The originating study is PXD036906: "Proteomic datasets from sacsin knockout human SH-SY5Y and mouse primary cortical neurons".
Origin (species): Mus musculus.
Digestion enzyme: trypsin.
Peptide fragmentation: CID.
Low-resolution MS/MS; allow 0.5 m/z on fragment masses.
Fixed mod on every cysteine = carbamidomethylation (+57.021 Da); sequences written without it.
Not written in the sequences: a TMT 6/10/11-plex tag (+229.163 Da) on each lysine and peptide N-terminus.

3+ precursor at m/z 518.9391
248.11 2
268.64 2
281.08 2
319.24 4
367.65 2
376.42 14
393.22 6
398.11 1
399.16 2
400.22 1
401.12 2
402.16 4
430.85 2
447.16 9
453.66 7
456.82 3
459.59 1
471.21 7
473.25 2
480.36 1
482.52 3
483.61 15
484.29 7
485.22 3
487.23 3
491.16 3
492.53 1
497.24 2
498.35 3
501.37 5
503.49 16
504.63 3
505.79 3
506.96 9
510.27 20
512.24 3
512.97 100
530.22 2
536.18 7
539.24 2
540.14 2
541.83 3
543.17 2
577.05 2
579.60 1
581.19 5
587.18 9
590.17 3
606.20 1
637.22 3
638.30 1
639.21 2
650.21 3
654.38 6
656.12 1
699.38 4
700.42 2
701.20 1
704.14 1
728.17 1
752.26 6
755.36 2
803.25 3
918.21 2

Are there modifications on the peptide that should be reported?
Modifications to report: none.

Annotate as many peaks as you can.
536.18 y2 | 637.22 y3 | 752.26 y4 | 803.25 b5 | 402.16 b5++ | 510.27 b7++ | 376.42 y1 or y4++ | 512.97 parent-H2O+++ | 638.30 y3 iso1

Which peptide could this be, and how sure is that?
NICSVDTCK
ID confidence: confident, 99%